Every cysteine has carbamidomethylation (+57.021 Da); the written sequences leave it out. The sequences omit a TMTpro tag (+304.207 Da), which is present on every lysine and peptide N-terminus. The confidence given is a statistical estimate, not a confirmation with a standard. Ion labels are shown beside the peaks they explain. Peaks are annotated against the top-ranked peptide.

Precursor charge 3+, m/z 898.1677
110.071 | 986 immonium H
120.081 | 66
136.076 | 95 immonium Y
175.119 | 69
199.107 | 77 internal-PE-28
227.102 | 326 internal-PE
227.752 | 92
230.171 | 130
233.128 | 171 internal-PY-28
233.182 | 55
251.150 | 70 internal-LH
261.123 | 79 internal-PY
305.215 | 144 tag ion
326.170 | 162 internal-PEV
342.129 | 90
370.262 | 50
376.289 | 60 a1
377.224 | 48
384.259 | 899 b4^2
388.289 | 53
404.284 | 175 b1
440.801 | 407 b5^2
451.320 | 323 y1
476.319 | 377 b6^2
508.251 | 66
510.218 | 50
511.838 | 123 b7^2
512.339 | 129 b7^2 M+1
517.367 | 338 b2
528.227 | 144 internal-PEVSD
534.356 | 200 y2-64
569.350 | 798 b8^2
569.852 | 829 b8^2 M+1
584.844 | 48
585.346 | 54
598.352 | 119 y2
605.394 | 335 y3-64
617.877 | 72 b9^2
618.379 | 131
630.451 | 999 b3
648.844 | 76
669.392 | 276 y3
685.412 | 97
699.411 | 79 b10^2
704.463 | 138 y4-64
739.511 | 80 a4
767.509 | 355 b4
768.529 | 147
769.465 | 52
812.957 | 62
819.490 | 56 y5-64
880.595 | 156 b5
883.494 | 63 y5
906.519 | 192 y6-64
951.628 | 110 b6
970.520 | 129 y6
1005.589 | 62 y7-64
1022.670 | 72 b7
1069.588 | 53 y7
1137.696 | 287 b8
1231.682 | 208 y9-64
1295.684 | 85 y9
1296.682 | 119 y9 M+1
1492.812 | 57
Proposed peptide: VLLHLAADPYPEVSDVAM[+15.9949]K
P(correct): 99%
Formula: C110[13C]14H200N24[15N]4O35S | Calculated monoisotopic mass: 2691.4803 Da | Precursor mass error: +0.4 ppm | Bonds covered: 16 of 18 | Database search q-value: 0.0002

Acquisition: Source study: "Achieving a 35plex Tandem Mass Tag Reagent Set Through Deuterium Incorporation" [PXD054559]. The material is from Homo sapiens. Sample conditions: material: cells. The digest was prepared with trypsin. The method of fragmentation was HCD.